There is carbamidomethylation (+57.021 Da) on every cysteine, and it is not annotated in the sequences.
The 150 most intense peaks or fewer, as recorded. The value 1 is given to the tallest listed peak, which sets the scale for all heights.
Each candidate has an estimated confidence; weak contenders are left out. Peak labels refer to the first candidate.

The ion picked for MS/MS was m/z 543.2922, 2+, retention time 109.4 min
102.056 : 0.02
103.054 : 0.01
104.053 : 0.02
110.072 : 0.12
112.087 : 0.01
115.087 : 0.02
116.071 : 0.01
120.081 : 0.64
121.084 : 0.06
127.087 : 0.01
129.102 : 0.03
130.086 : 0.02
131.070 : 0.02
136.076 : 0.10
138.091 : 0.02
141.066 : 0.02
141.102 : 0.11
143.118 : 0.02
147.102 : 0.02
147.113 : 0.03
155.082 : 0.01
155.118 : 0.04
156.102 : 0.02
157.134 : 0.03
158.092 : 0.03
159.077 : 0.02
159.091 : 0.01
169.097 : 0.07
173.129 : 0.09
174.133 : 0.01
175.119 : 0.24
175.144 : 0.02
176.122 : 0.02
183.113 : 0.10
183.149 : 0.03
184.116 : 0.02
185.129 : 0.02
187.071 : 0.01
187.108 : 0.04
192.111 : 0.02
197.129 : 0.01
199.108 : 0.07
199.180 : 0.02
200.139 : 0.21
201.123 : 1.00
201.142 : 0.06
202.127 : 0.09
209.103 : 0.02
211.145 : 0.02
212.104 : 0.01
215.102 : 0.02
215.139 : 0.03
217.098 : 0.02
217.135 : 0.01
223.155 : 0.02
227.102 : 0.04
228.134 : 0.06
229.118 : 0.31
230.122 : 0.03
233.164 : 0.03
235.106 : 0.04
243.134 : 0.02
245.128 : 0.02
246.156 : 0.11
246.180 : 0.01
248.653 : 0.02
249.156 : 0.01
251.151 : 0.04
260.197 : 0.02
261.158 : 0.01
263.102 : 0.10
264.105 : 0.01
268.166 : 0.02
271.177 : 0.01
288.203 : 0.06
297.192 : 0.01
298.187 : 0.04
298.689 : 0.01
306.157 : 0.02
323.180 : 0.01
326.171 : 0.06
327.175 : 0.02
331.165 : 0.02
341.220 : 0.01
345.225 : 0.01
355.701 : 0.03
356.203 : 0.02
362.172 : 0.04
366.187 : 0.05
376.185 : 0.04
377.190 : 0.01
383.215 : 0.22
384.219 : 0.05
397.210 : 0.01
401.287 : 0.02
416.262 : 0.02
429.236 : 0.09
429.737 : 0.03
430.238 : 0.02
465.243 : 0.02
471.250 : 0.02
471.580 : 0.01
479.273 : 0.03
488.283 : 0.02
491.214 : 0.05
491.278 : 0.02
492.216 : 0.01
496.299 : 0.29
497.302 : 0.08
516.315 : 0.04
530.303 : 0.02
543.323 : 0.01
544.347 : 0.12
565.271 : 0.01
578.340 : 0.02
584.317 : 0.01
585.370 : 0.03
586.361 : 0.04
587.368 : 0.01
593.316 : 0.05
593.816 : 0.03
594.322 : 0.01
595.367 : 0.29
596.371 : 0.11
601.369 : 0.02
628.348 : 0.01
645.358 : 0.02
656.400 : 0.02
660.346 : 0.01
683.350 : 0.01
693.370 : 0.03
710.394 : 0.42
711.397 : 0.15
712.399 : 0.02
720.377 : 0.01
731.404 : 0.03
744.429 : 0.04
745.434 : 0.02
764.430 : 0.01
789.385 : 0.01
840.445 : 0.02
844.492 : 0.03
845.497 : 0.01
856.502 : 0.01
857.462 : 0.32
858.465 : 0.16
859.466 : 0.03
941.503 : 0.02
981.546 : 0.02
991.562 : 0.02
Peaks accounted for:
201.12 a2
120.08 immonium F
710.39 y6
857.46 y7
229.12 b2
496.30 y4
595.37 y5
175.12 y1
383.22 y3
858.47 y7 isotope
711.40 y6 isotope
110.07 immonium H
596.37 y5 isotope
246.16 y2
263.10 int FD
202.13 a2 isotope
429.24 y7²⁺
497.30 y4 isotope
121.08 immonium F isotope
366.19 y3-NH3
491.21 b4
384.22 y3 isotope
298.19 y5²⁺
235.11 int FD-CO
187.11 int DV-CO
362.17 int FDV
251.15 int LH
376.19 b3
693.37 y6-NH3
158.09 y1-NH3
429.74 y7²⁺ isotope
230.12 b2 isotope
355.70 y6²⁺
233.16 int LF-CO
859.47 y7 2nd isotope
479.27 y4-NH3
248.65 y4²⁺
712.40 y6 2nd isotope
215.10 int DV
430.24 y7²⁺ 2nd isotope
209.10 int HA
465.24 int DVLH
356.20 y6²⁺ isotope
176.12 y1 isotope
578.34 y5-NH3
223.16 int LH-CO
492.22 b4 isotope
112.09 immonium R-NH3
249.16 y4²⁺ isotope
261.16 int LF
377.19 b3 isotope
298.69 y5²⁺ isotope
264.11 int FD isotope
Interpretation: DLFDVLHAR
Certainty: 99%
Modifications: none
Formula: C49H76N14O14
Calculated monoisotopic mass: 1084.5665 Da
Precursor error: +3.0 ppm
Matched intensity: 67%
Bond coverage: 7 of 8
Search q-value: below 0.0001
Protein match: Uncharacterized protein (CHLRE_14g612250v5, A0A2K3CXB9)
Residues: 172-180

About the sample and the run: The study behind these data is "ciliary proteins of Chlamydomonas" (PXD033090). Sample species: Chlamydomonas reinhardtii. The digestion used trypsin. Tandem mass spectra were obtained on Q Exactive HF by means of HCD fragmentation.